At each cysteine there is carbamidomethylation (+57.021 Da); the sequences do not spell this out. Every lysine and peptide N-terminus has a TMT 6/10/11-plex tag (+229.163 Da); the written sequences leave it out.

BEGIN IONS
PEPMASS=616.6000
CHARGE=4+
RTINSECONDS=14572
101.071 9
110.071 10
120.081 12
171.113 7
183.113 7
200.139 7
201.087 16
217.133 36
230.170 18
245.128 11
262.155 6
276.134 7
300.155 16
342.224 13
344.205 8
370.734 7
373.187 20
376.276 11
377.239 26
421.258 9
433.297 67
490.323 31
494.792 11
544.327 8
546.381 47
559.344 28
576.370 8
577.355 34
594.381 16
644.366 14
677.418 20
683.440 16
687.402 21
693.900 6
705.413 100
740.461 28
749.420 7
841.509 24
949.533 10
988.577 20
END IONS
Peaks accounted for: 376.276 -> y1 +K | 433.297 -> y2 +G | 546.381 -> y3 +L | 683.440 -> y4 +H | 342.224 -> y4++ | 740.461 -> y5 +G | 370.734 -> y5++ | 841.509 -> y6 +T | 421.258 -> y6++ | 988.577 -> y7 +F | 494.792 -> y7++ | 544.327 -> y8++ +V | 644.366 -> y10++ +AE | 693.900 -> y11++ +V | 377.239 -> b1 +F | 490.323 -> b2 +L | 577.355 -> b3 +S | 705.413 -> b4 +Q | 949.533 -> b6 +PF | 749.420 -> y12-NH3++ | 559.344 -> b3-H2O | 687.402 -> b4-H2O | 677.418 -> a4 | 171.113 -> internal VA | 201.087 -> internal AE | 217.133 -> internal PF-CO | 245.128 -> internal PF | 276.134 -> internal FQ | 300.155 -> internal VAE | 373.187 -> internal QPF | 101.071 -> Q immonium | 110.071 -> H immonium | 120.081 -> F immonium | 230.170 -> tag ion
Putative peptide: FLSQPFQVAEVFTGHLGK, near certain, 99%
Calculated monoisotopic mass: 2462.3728 Da
Precursor error: -0.8 ppm
Matched intensity: 93%
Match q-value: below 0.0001
Precursor neutral mass: 2462.371 Da
Order taken from the database: P5-F6, A9-E10

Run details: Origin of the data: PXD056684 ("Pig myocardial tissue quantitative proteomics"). The sample derives from Sus scrofa domesticus. The digest was prepared with trypsin. Spectra were recorded on Orbitrap Fusion using HCD fragmentation.